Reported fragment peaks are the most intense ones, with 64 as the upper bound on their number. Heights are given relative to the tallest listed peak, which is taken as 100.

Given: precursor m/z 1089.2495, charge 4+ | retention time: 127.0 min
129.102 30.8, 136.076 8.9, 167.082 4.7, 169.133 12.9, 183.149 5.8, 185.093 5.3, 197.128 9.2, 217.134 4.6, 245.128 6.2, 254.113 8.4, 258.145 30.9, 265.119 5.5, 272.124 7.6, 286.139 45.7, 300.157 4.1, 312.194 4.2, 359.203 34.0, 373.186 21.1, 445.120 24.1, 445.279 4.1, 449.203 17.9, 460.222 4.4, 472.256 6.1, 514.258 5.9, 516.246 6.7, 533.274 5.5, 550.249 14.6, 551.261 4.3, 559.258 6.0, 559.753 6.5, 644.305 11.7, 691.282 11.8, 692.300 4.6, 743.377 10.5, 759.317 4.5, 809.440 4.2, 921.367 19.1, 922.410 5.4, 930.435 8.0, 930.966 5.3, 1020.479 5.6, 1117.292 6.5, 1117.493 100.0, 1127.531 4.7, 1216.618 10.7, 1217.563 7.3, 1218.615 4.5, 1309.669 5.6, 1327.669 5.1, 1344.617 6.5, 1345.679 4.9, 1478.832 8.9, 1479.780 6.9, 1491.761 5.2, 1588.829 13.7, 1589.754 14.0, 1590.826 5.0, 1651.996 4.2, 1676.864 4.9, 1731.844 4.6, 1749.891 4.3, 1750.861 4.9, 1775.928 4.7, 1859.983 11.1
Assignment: [Carbamidomethyl]-VEYTPYEEGLHSVDVTYDGSPVPSSPFQVPVTEGC[Carbamidomethyl]DPSR (tentative)
Measured neutral mass: 4352.969 Da
Marked peaks: 129.102 = a1; 136.076 = imm(Y); 167.082 = internal SP-H2O; 169.133 = internal PV-CO; 185.093 = internal SP; 197.128 = internal PV; 245.128 = y2-NH3; 254.113 = internal PSS-H2O; 258.145 = a2; 265.119 = internal YT; 272.124 = internal PSS; 286.139 = b2; 300.157 = internal EGL; 359.203 = y3; 373.186 = internal PFQ; 449.203 = b3; 460.222 = internal SPFQ; 472.256 = internal PFQV; 516.246 = internal PSSPF; 550.249 = b4; 559.258 = y10 2+; 644.305 = internal PSSPFQ; 691.282 = y6; 921.367 = y8; 930.435 = y17 2+; 1117.493 = y10; 1344.617 = y12

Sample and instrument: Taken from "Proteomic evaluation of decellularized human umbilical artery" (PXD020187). Origin (species): Homo sapiens. Experimental condition: material: umbilical artery; treatment: native (not decellularized). Proteins were proteolysed with trypsin. The instrument in this experiment was LTQ; ions were fragmented by HCD.